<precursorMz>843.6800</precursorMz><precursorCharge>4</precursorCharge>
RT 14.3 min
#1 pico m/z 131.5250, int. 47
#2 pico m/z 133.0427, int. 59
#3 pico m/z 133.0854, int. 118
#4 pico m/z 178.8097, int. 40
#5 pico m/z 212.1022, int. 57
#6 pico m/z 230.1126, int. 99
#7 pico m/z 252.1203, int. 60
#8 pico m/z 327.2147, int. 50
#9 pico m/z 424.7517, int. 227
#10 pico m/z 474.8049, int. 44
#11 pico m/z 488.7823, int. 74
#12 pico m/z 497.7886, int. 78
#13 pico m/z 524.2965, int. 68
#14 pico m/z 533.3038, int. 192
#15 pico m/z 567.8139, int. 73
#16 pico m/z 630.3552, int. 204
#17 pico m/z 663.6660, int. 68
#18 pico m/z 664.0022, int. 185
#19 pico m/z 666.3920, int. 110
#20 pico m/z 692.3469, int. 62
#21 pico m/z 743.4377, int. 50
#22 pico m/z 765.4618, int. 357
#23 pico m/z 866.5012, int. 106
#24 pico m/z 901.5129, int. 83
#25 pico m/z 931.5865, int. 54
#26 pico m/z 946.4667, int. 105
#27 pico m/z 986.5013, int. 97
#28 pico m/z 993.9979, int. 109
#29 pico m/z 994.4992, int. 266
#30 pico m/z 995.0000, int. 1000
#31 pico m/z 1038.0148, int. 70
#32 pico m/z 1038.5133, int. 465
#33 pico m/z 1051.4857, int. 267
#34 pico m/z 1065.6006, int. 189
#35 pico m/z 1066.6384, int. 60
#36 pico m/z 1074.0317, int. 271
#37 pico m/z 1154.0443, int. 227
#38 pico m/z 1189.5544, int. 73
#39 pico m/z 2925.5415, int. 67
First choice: AVRPIEVTQAC[+57.0215]ASPGTSC[+57.0215]RVSGWGTISSPIAR [probable, 90%]
Modified residues: carbamidomethylation on C11 and carbamidomethylation on C18
Elemental formula: C142H235N45O46S2
Calculated monoisotopic mass: 3370.6874 Da
Order taken from the database: A1-R3, P4-E6, G15-W23, G24-T25, S27-R32
Assignments: 995.00 y19++; 1038.51 y20++; 765.46 b7; 1074.03 y21++; 424.75 b8-H2O++; 1154.04 y22++; 630.36 y6; 533.30 b10++; 1065.60 b10; 666.39 b6; 866.50 b8; 946.47 y18++; 230.11 int. TQ; 901.51 y9; 497.79 b9++; 488.78 b9-H2O++; 1189.55 y23++; 663.67 y19+++; 524.30 b10-H2O++; 692.35 b13++; 133.04 imm C(cam); 212.10 int. TQ-H2O; 743.44 y7; 327.21 b3

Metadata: This one is from Homo sapiens. Synthetic kallikrein peptides and digested biological samples (seminal plasma, sweat) analysed on Q Exactive Plus; KLK4 immunoenrichment of seminal plasma. Protein digestion was performed with trypsin. The data were collected using HCD fragmentation.